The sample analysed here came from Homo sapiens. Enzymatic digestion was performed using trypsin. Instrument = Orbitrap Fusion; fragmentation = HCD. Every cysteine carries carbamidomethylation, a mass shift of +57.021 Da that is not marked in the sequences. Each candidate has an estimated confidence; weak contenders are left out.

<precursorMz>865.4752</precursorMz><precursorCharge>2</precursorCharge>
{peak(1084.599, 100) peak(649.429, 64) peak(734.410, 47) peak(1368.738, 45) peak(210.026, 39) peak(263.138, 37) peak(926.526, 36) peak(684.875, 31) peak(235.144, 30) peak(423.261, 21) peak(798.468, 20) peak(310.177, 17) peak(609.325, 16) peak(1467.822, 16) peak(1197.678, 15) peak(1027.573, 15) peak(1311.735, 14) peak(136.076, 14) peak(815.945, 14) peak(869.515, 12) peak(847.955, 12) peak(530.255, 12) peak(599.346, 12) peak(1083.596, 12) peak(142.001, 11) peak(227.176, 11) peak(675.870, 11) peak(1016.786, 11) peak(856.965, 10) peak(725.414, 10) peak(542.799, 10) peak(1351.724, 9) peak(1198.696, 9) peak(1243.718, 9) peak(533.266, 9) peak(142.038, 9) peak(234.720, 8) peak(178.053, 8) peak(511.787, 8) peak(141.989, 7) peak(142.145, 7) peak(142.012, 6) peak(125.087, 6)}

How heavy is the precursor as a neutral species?
Computed: 1728.936 Da. Method: (m/z − 1.00728) × 2.

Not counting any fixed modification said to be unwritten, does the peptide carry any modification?
Yes, this peptide has a SILAC label on K12 and a heavy SILAC label on R17.

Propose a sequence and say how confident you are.
1. VYVGNLGTGAGK(+4)GELER(+6)	99%

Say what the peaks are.
136.076: Imm-Y
235.144: a2
263.138: b2
310.177: y2
423.261: y3
533.266: b5
542.799: y11²⁺
599.346: y12²⁺
609.325: y5
675.870: y14-H2O²⁺
684.875: y14²⁺
725.414: y15-H2O²⁺
734.410: y15²⁺
798.468: y7
815.945: y16²⁺
856.965: prec-NH3²⁺
869.515: y8
926.526: y9
1027.573: y10
1084.599: y11
1197.678: y12
1311.735: y13
1351.724: y14-NH3
1368.738: y14
1467.822: y15

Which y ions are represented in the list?
y2, y3, y5, y7, y8, y9, y10, y11, y12, y13, y14, y15 and y16.

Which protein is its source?
Serine/arginine-rich splicing factor 7 (SRSF7, Q16629), residues 13 to 29.